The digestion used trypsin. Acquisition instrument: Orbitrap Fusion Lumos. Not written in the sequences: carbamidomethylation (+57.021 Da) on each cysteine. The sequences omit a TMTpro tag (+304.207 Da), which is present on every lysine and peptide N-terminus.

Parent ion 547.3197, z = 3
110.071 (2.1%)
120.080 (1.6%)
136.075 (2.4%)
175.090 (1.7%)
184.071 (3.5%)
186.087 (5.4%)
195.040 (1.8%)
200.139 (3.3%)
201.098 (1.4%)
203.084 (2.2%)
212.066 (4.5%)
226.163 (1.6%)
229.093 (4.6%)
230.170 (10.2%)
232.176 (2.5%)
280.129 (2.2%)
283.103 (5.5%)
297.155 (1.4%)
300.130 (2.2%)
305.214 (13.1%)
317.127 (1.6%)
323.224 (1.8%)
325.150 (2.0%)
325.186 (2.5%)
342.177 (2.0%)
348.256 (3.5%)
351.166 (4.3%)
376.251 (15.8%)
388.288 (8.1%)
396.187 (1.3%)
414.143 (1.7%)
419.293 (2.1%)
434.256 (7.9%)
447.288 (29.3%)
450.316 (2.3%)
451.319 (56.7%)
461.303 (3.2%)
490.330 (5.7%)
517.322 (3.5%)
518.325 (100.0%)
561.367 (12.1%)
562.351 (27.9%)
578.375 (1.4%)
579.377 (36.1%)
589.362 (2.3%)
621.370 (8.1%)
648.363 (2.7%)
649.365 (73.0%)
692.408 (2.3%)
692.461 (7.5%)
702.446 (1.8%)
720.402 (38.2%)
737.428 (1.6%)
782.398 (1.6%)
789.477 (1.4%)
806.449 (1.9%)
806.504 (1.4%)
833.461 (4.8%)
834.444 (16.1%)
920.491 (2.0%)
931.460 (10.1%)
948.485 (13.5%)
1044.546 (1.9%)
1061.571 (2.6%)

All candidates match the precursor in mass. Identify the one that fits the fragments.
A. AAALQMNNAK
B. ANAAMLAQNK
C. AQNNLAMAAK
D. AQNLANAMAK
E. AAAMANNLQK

E, peptide AAAMANNLQK. Totals of matched b and y ions: 5 for A, 3 for B, 3 for C, 3 for D and 13 for E.

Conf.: confident, 99%
Fragment ions:
451.32: y1
226.16: y1++
579.38: y2
692.46: y3
806.50: y4
376.25: b1
447.29: b2
518.33: b3
649.37: b4
720.40: b5
834.44: b6
948.49: b7
1061.57: b8
561.37: y2-H2O
562.35: y2-NH3
789.48: y4-NH3
931.46: b7-NH3
1044.55: b8-NH3
348.26: a1
419.29: a2
490.33: a3
621.37: a4
692.41: a5
806.45: a6
920.49: a7
175.09: int AM-CO
186.09: int AN
201.10: int NN-CO
203.08: int AM
229.09: int NN
300.13: int ANN
317.13: int MAN
342.18: int NNL
305.21: cleaved tag